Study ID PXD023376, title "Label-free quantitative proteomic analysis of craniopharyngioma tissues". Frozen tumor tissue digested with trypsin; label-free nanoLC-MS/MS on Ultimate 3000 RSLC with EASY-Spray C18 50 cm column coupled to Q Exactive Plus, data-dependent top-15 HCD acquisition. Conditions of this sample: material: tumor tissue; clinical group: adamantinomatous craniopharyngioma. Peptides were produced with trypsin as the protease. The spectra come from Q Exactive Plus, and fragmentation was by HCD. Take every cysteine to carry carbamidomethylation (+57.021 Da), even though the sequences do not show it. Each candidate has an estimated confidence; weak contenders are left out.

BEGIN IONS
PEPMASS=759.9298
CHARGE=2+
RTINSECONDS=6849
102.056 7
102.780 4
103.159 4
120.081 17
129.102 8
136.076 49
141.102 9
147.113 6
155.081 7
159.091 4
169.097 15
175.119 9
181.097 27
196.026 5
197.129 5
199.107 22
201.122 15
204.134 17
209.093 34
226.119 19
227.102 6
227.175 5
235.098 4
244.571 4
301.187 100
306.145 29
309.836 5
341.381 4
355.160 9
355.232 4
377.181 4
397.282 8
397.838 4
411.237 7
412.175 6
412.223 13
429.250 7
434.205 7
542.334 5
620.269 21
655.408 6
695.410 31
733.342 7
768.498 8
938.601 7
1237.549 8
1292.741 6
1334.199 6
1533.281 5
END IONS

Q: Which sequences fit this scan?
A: EPPAGEGIILLQPGK, 0.99

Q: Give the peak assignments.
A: [(147.11, "y1"), (204.13, "y2"), (301.19, "y3"), (429.25, "y4"), (542.33, "y5"), (655.41, "y6"), (768.50, "y7"), (938.60, "y9"), (1292.74, "y13"), (695.41, "y14(2+)"), (227.10, "b2"), (129.10, "y1-H2O"), (411.24, "y4-H2O"), (412.22, "y4-NH3"), (209.09, "b2-H2O"), (306.15, "b3-H2O"), (377.18, "b4-H2O"), (434.21, "b5-H2O"), (620.27, "b7-H2O"), (733.34, "b8-H2O"), (102.06, "a1"), (199.11, "a2"), (141.10, "internal PA-CO"), (155.08, "internal PG"), (169.10, "internal PA"), (226.12, "internal QP"), (227.18, "internal II"), (355.16, "internal PAGE"), (355.23, "internal LLQ"), (397.28, "internal GIIL")]